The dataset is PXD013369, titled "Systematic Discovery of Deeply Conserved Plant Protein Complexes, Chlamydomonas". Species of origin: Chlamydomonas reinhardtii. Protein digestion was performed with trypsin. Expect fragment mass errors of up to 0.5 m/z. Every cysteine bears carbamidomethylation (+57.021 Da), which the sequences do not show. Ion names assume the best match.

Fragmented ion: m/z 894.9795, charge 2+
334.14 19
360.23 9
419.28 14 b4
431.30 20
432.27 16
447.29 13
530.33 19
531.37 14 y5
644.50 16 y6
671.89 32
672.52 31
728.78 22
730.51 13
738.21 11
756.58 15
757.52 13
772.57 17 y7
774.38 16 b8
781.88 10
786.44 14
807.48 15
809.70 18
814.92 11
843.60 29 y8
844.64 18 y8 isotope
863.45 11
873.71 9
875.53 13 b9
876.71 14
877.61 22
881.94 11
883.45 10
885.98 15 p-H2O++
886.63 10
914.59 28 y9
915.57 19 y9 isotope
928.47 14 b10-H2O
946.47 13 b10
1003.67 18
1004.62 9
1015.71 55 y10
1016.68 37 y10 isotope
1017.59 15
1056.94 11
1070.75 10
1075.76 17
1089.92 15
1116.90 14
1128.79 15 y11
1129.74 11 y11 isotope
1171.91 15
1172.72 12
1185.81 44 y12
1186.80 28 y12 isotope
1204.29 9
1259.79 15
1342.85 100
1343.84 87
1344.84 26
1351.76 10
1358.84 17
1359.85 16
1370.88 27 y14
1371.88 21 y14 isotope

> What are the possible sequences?
GDFVGQGLTAAQLVDGLK
Estimated confidence: 90%
Alternative assignments: AVYIPLELCTVVAGQR, probability 5%
More than one sequence is compatible with the scan.

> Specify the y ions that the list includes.
y5, y6, y7, y8, y9, y10, y11, y12 and y14.